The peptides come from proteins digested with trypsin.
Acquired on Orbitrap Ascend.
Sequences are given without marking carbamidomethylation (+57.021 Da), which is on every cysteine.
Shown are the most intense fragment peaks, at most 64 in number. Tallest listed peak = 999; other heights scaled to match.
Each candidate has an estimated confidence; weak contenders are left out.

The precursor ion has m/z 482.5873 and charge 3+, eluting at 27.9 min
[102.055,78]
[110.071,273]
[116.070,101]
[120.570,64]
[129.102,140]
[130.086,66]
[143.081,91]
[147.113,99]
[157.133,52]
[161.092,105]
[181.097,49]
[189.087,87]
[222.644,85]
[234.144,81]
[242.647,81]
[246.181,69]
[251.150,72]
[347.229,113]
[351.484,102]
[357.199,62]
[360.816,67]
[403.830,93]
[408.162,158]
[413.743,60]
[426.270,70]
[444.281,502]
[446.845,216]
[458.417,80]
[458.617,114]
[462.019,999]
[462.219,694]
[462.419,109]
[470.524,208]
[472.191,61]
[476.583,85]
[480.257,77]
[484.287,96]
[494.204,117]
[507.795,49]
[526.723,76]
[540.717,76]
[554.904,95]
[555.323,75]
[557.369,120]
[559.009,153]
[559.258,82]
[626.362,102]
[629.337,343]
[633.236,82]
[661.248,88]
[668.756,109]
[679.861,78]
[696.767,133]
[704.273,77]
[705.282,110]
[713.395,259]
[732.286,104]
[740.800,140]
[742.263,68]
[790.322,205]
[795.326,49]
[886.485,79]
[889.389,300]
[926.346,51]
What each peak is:
147.113 → y1
246.181 → y2
347.229 → y3
444.281 → y4
222.644 → y4^2
557.369 → y5
886.485 → y8
507.795 → y9^2
629.337 → y11^2
679.861 → y12^2
189.087 → b2
790.322 → b7
889.389 → b8
129.102 → y1-18
130.086 → y1-17
426.270 → y4-18
161.092 → a2
476.583 → precursor-18^3
102.055 → imm. E
Leading candidate: STNEKDDVLPTVK (very high)
Molecular formula: C61H104N16O24; Calculated monoisotopic mass: 1444.7409 Da; Precursor mass error: -0.6 ppm; Share of listed intensity explained: 30%; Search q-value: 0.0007; Observed mass: 1444.740 Da; Residues the ladder does not order: N3-E4